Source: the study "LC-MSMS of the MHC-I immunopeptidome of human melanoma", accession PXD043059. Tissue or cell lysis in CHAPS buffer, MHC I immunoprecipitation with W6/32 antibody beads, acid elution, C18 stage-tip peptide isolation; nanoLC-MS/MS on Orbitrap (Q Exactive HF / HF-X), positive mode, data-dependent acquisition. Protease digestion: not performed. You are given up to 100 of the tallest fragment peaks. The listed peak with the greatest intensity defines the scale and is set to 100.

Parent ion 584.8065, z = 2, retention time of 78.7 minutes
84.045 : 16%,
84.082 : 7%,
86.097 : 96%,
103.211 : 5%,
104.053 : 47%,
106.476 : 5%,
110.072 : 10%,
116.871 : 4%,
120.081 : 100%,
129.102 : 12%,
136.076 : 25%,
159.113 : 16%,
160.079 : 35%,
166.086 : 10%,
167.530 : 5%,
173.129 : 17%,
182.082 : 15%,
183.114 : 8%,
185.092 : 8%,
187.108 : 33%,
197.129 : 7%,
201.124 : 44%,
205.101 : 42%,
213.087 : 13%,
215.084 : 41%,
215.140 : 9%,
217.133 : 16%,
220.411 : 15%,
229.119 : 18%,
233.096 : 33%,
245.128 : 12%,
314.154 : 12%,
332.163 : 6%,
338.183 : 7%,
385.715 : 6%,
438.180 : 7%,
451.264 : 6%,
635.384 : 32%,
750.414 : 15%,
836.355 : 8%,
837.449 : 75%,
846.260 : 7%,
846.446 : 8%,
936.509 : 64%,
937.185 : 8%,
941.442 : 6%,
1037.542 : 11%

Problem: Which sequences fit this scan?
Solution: MTVSDAILRY
Est. probability: 99%

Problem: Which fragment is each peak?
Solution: 182.08 [y1]; 338.18 [y2]; 451.26 [y3]; 635.38 [y5]; 750.41 [y6]; 837.45 [y7]; 936.51 [y8]; 1037.54 [y9]; 233.10 [b2]; 332.16 [b3]; 215.08 [b2-H2O]; 314.15 [b3-H2O]; 205.10 [a2]; 159.11 [int(VS-CO)]; 173.13 [int(TV-CO)]; 183.11 [int(TV-H2O)]; 187.11 [int(VS)]; 201.12 [int(TV)]; 86.10 [imm. L/I]; 104.05 [imm. M]; 136.08 [imm. Y]

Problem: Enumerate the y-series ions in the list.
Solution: y1, y2, y3, y5, y6, y7, y8 and y9.

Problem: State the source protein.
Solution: Sorting nexin-11 (SNX11, Q9Y5W9), residues 145 to 154.

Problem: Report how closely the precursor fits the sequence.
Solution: The error is +2.3 ppm, given a calculated m/z of 584.8052.